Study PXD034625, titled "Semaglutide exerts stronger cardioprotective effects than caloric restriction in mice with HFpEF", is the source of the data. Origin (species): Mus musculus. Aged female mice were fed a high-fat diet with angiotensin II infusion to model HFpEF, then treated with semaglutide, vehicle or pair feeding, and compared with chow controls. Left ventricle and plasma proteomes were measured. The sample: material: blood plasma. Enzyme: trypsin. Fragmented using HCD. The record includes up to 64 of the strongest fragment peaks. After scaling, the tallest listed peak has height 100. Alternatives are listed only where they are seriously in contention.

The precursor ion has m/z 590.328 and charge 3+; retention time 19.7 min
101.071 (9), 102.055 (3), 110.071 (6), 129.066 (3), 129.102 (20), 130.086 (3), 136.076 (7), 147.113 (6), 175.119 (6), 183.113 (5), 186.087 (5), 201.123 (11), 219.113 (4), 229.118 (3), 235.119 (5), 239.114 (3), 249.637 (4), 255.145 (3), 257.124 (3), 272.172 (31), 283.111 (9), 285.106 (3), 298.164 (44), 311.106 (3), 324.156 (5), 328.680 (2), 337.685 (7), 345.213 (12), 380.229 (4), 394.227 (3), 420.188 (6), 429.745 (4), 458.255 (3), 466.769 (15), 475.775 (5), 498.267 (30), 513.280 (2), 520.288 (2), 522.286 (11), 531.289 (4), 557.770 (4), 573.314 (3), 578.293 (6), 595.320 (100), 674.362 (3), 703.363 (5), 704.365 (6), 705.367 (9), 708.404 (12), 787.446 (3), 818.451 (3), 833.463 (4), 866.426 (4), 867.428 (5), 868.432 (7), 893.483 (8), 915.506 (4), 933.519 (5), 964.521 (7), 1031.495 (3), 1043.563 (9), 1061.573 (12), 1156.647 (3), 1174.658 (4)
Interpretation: EVKPHTLAGQLPPEPR (very high, 99%)
PTMs: none; Calculated mass: 1767.9632 Da; Intensity explained: 72%; Bonds covered: 9 of 15; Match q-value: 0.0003; Measured neutral mass: 1767.962 Da; Residues whose order the peaks leave open: E1-V2, K3-L7, P13-E14
Annotated peaks: Imm-Q at 101.071, a(1) at 102.055, Imm-H at 110.071, int AG at 129.066, y(1) at 175.119, int GQ at 186.087, a(2) at 201.123, b(2) at 229.118, int PH at 235.119, int HT at 239.114, y(4)(2+) at 249.637, y(2)-NH3 at 255.145, int AGQ at 257.124, y(2) at 272.172, y(5)(2+) at 298.164, int PPE at 324.156, b(6)-H2O(2+) at 337.685, b(7)-H2O(2+) at 394.227, b(8)-H2O(2+) at 429.745, b(9)-H2O(2+) at 458.255, y(4) at 498.267, int PHTLA at 520.288, b(10)-H2O(2+) at 522.286, b(10)(2+) at 531.289, b(5)-H2O at 573.314, y(5)-NH3 at 578.293, y(5) at 595.320, b(6)-H2O at 674.362, y(6) at 708.404, b(7)-H2O at 787.446, y(7)-H2O at 818.451, y(8) at 893.483, b(9)-H2O at 915.506, b(9) at 933.519, y(9) at 964.521, b(10)-H2O at 1043.563, b(10) at 1061.573, b(11)-H2O at 1156.647, b(11) at 1174.658